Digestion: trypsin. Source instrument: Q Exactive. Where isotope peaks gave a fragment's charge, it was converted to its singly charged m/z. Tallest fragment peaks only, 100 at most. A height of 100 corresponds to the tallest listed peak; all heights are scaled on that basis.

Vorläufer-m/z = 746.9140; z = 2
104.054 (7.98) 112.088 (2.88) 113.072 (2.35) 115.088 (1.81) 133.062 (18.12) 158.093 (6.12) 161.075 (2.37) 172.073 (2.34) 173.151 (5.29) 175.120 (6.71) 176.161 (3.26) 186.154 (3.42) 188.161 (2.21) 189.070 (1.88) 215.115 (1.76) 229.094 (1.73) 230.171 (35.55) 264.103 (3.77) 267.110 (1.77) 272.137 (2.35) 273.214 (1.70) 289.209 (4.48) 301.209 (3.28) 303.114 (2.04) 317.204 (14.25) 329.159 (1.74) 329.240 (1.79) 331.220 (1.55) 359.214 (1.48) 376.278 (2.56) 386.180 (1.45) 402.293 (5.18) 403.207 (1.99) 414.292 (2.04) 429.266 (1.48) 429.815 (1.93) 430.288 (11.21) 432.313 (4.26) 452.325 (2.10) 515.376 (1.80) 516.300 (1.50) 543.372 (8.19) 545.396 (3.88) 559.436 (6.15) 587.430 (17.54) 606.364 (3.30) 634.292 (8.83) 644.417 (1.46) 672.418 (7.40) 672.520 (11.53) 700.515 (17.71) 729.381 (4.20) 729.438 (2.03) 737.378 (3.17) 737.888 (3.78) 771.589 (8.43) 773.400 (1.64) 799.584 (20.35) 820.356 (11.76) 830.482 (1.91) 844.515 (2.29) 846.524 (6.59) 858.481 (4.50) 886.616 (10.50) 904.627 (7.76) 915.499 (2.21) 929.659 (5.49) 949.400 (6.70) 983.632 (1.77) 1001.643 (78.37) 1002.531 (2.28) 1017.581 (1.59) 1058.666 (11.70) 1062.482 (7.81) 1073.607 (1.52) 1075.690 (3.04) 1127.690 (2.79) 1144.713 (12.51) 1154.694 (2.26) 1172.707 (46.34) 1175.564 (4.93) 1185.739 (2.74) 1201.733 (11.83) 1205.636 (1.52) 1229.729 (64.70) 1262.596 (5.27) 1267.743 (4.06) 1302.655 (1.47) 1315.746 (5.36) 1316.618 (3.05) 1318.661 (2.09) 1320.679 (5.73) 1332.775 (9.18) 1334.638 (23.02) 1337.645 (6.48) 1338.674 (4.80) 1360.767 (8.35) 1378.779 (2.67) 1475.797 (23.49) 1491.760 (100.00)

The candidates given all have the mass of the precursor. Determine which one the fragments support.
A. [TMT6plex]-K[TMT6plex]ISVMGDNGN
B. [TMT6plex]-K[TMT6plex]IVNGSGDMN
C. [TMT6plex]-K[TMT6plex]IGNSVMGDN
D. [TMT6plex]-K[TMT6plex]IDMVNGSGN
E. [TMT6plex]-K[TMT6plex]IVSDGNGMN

E, peptide [TMT6plex]-K[TMT6plex]IVSDGNGMN.

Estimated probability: 0.99
Annotated peaks:
* 104.054 = Imm-M
* 133.062 = y1+
* 161.075 = internal GM-CO
* 172.073 = internal GN
* 189.070 = internal GM
* 229.094 = internal GNG
* 230.171 = tag ion
* 264.103 = y2+
* 303.114 = y3-H2O+
* 559.436 = a1+
* 587.430 = b1+
* 606.364 = b8-H2O++
* 672.520 = a2+
* 700.515 = b2+
* 771.589 = a3+
* 799.584 = b3+
* 886.616 = b4+
* 983.632 = b5-H2O+
* 1001.643 = b5+
* 1058.666 = b6+
* 1144.713 = a7+
* 1154.694 = b7-H2O+
* 1172.707 = b7+
* 1201.733 = a8+
* 1229.729 = b8+
* 1332.775 = a9+
* 1360.767 = b9+